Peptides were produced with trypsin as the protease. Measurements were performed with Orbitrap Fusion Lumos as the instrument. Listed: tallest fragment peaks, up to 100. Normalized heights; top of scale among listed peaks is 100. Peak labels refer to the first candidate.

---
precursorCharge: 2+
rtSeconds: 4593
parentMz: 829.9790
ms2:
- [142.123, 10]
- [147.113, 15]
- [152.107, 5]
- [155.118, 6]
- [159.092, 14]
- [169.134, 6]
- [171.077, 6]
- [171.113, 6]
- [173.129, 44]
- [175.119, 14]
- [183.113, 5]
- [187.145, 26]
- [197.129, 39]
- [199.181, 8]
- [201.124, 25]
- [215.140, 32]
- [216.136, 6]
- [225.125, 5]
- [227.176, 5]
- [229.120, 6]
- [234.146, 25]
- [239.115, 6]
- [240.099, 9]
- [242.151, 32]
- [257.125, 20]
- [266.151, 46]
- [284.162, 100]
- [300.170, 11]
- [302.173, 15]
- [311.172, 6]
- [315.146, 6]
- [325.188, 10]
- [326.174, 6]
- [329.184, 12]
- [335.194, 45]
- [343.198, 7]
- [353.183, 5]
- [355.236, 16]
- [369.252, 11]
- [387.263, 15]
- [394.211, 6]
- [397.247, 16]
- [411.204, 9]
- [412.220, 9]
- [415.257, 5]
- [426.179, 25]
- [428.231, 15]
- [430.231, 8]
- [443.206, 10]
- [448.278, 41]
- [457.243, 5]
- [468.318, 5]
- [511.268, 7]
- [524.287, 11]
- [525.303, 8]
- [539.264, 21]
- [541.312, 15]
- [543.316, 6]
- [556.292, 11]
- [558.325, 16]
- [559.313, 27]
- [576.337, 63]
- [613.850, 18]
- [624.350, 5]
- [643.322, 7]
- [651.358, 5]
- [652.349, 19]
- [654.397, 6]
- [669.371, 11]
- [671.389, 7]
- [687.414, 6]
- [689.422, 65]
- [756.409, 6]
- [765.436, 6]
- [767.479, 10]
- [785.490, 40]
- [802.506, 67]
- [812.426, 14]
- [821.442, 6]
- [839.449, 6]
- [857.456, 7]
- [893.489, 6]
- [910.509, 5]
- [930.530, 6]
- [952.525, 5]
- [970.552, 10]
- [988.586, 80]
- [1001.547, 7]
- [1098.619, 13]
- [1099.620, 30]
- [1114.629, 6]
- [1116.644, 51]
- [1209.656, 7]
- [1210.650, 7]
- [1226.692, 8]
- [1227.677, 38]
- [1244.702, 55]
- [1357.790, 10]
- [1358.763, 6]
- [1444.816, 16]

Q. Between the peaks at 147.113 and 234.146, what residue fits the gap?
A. The step is 87.033; serine (S) has residue mass 87.032 and matches it.

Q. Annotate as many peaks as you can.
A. 147.113 (y1); 159.092 (imm W); 173.129 (internal-SI-CO); 183.113 (internal-SI-H2O); 187.145 (a2); 197.129 (b2-H2O); 199.181 (internal-LI-CO); 201.124 (internal-SI); 215.140 (b2); 216.136 (y2-H2O); 227.176 (internal-LI); 234.146 (y2); 242.151 (internal-IQ); 257.125 (internal-QQ); 284.162 (b3-H2O); 300.170 (internal-WL); 302.173 (b3); 311.172 (internal-SIQ-H2O); 315.146 (internal-QW); 325.188 (internal-QLT-H2O); 329.184 (internal-SIQ); 335.194 (y3); 343.198 (internal-QLT); 355.236 (internal-LIQ); 387.263 (a4); 397.247 (b4-H2O); 415.257 (b4); 428.231 (internal-QWL); 430.231 (internal-TSIQ); 443.206 (internal-QQW); 448.278 (y4); 457.243 (internal-SIQQ); 468.318 (internal-LIQL); 525.303 (b5-H2O); 541.312 (internal-QWLI); 543.316 (b5); 556.292 (internal-IQQW); 558.325 (y5-H2O); 559.313 (y5-NH3); 576.337 (y5); 613.850 (y10-H2O(2+)); 689.422 (y6); 802.506 (y7); 839.449 (b7-H2O); 857.456 (b7); 952.525 (b8-H2O); 988.586 (y8); 1099.620 (y9-NH3); 1116.644 (y9); 1226.692 (y10-H2O); 1227.677 (y10-NH3); 1244.702 (y10); 1357.790 (y11); 1444.816 (y12)

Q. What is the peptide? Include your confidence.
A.
1) LTSIQQWLIQLTSK, probability 99%